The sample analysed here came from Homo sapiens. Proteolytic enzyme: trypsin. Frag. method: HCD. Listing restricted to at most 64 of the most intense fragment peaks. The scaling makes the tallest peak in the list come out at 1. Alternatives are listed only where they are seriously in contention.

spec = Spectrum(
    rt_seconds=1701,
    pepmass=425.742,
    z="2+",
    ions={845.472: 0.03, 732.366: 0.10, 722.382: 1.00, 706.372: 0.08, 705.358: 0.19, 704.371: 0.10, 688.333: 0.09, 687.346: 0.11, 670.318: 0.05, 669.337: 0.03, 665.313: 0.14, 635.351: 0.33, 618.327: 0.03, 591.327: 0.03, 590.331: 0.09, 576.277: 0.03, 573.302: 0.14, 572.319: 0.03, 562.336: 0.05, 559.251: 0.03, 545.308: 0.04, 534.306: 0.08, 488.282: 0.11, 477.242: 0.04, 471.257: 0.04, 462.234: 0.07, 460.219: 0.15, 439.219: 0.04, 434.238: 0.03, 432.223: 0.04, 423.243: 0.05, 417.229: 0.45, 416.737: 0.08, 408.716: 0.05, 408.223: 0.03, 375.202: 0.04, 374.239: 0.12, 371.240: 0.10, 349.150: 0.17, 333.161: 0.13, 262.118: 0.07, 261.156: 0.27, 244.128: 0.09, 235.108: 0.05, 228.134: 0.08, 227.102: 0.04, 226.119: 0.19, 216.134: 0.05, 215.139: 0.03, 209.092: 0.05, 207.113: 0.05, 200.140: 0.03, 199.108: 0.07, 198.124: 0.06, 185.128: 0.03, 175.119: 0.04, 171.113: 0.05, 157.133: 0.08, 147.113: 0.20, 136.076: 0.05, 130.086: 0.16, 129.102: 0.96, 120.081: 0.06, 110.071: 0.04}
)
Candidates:
* KSFNLNK 99%
Modifications: none | Chemical formula: C38H63N11O11 | Bond coverage: 6 of 6 | Protein's organism: Homo sapiens | Observed mass: 849.469 Da | Order taken from the database: none
What each peak is:
120.081	imm(F)
129.102	y1-H2O
130.086	y1-NH3
147.113	y1
198.124	b2-H2O
199.108	b2-NH3
200.140	NL-CO internal
207.113	SF-CO internal
216.134	b2
228.134	NL internal
235.108	SF internal
244.128	y2-NH3
261.156	y2
262.118	FN internal
349.150	SFN internal
374.239	y3
375.202	FNL internal
416.737	p-H2O^2
417.229	p-NH3^2
460.219	b4-NH3
462.234	SFNL internal
471.257	y4-NH3
477.242	b4
488.282	y4
562.336	a5
572.319	b5-H2O
573.302	b5-NH3
590.331	b5
618.327	y5-NH3
635.351	y5
687.346	b6-NH3
704.371	b6
705.358	y6-NH3
722.382	y6